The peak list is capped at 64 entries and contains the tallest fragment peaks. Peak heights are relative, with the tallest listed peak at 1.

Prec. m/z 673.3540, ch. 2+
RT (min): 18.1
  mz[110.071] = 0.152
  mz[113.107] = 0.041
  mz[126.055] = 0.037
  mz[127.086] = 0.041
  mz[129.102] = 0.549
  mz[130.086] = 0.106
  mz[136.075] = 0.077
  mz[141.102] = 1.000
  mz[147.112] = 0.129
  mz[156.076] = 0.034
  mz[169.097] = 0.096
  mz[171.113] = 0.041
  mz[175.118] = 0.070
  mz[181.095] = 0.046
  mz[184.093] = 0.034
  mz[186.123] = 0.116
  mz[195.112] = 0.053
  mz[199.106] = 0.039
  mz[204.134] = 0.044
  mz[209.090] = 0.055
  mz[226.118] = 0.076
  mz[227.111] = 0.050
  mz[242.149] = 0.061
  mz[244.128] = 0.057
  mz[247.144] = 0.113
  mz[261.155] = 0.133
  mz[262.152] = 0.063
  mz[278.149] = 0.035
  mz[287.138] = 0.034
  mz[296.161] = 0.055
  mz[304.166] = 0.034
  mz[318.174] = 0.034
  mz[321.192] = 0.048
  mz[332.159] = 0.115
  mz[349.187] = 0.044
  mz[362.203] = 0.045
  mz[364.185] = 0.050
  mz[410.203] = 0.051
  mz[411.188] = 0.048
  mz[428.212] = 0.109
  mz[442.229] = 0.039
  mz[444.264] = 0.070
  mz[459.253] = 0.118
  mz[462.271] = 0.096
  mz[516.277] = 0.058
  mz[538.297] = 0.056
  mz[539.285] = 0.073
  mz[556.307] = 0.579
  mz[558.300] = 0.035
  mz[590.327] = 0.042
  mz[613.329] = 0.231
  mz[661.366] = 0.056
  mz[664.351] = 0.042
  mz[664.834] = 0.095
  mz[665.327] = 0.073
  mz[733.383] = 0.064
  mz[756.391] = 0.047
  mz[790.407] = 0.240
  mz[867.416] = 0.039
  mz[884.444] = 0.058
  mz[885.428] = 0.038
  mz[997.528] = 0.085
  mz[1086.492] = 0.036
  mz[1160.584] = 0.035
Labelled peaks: y1+ +K (147.112) | y2+ +N (261.155) | y3+ +T (362.203) | y4+ +P (459.253) | y5+ +P (556.307) | y7+ +AE (756.391) | y8+ +Q (884.444) | y9+ +I (997.528) | y10+ +Y (1160.584) | b1+ +[Carbamidomethyl]-K (186.123) | b2+ +Y (349.187) | b3+ +I (462.271) | b4+ +Q (590.327) | b5+ +A (661.366) | b6+ +E (790.407) | y1-H2O+ (129.102) | y1-NH3+ (130.086) | y2-NH3+ (244.128) | y4-NH3+ (442.229) | y5-H2O+ (538.297) | y5-NH3+ (539.285) | y8-NH3+ (867.416) | b2-NH3+ (332.159) | b3-H2O+ (444.264) | a2+ (321.192) | precursor-H2O++ (664.351) | PT-CO internal (171.113) | PT-H2O internal (181.095) | PP internal (195.112) | PT internal (199.106) | IQ internal (242.149) | PPT-H2O internal (278.149) | PPT internal (296.161) | PPTN internal (410.203) | imm. Y (136.075)
Call: [Carbamidomethyl]-KYIQAEPPTNK
Chance of being right: 0.45
Could also be: K[Carbamidomethyl]YIQAEPPTNK, probability 0.45
Same sequence; the site is what is uncertain.
Source protein: SWI/SNF complex subunit SMARCC2 (SMARCC2, Q8TAQ2) | Location: 37-47 | Species: Homo sapiens | Precursor neutral mass: 1344.693 Da

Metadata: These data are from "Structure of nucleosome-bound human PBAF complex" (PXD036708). The material is from Homo sapiens. Recorded for this sample: strain: Expi293F; material: purified recombinant PBAF complex bound to acetylated nucleosome; treatment: DSS cross-linking with ADP-BeF3. Protease for the digest: trypsin. Acquisition details: instrument Q Exactive, fragmentation HCD.